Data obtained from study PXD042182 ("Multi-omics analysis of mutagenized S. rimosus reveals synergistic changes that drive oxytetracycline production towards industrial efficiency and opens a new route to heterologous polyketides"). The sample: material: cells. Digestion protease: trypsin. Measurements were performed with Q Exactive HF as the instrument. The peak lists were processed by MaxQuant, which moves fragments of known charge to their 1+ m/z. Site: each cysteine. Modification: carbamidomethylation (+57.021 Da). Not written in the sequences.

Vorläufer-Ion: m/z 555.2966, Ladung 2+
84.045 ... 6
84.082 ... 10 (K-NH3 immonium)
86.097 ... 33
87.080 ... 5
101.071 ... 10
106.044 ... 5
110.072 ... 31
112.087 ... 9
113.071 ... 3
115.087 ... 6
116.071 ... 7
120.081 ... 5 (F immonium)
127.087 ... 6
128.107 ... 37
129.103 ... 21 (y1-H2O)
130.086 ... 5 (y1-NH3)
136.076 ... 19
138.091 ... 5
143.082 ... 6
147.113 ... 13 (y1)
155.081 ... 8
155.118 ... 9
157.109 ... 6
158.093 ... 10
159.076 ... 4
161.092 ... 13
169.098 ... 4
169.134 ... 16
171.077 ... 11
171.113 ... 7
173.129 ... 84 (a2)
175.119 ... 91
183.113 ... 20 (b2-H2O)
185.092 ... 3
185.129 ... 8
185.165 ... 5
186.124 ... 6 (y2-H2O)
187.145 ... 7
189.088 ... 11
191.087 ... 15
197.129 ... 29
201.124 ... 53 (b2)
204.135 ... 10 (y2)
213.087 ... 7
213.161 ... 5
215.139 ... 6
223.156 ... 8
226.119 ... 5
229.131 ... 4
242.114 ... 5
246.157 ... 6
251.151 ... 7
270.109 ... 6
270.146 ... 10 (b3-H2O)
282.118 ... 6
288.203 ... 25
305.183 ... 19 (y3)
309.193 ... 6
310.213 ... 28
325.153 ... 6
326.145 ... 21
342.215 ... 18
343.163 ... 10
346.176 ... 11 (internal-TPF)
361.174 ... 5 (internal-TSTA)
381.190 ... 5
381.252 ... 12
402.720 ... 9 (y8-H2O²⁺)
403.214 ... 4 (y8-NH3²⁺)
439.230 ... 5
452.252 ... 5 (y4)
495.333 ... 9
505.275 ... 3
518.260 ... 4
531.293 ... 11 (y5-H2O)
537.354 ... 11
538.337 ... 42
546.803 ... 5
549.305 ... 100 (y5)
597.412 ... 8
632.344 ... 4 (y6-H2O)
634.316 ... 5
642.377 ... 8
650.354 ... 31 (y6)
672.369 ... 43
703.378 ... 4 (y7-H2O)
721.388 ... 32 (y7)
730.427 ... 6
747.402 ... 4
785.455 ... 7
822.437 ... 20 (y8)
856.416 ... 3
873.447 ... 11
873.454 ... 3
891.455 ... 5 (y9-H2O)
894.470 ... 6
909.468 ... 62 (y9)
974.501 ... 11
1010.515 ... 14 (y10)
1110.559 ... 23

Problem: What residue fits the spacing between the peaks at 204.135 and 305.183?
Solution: The observed gap, 101.048, agrees with the residue mass of threonine (T), 101.048.

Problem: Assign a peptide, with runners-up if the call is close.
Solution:
- VTSTATPFTGK | confident, 99%

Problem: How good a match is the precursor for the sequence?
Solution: The calculated m/z is 555.2955, so the error is +2.0 ppm.

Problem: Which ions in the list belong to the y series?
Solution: y1, y2, y3, y4, y5, y6, y7, y8, y9 and y10.